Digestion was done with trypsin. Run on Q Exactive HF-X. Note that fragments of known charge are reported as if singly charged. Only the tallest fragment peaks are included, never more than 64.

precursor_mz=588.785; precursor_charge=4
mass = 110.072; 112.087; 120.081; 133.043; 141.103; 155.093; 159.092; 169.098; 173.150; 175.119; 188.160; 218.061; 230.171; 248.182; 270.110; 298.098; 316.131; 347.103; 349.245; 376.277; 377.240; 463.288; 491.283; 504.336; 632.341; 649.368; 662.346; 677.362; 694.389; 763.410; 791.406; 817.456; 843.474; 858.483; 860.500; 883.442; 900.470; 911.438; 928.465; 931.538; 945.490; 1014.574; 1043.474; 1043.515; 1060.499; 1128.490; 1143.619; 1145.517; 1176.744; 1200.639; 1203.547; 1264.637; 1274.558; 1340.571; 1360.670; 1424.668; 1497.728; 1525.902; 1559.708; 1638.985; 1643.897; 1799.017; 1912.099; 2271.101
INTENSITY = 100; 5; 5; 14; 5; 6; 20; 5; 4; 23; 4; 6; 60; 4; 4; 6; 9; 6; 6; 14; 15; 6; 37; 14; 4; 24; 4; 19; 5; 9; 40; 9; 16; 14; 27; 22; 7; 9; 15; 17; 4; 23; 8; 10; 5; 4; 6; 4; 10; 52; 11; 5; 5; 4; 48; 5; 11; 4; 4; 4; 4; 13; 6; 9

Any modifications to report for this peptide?
Yes, the peptide is modified: a TMT 6/10/11-plex tag on the N-terminus, carbamidomethylation on C6, oxidation on M9, carbamidomethylation on C13 and a TMT 6/10/11-plex tag on K14.

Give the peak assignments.
175.12 [y1] | 860.50 [y5] | 931.54 [y6] | 1264.64 [y9] | 1424.67 [y10] | 377.24 [b1] | 491.28 [b2] | 677.36 [b3] | 791.41 [b4] | 928.47 [b5] | 1145.52 [b7] | 1274.56 [b8] | 843.47 [y5-NH3] | 1014.57 [y7-CH4SO] | 1143.62 [y8-CH4SO] | 1200.64 [y9-CH4SO] | 1360.67 [y10-CH4SO] | 1497.73 [y11-CH4SO] | 911.44 [b5-NH3] | 1128.49 [b7-NH3] | 349.25 [a1] | 463.29 [a2] | 649.37 [a3] | 763.41 [a4] | 900.47 [a5] | 141.10 [int. AP-CO] | 169.10 [int. AP] | 218.06 [int. C(+57.02)G] | 298.10 [int. HC(+57.02)] | 316.13 [int. M(+15.99)AP] | 347.10 [int. C(+57.02)GE] | 110.07 [Imm-H] | 112.09 [Imm-R-NH3] | 120.08 [Imm-F] | 133.04 [Imm-C(cam)] | 159.09 [Imm-W] | 230.17 [tag ion]

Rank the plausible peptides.
(+229.16)-FNWNHC(+57.02)GEM(+15.99)APAC(+57.02)K(+229.16)R
Conf.: almost certain

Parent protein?
Folate receptor alpha (FOLR1, P15328), residues 84 to 98.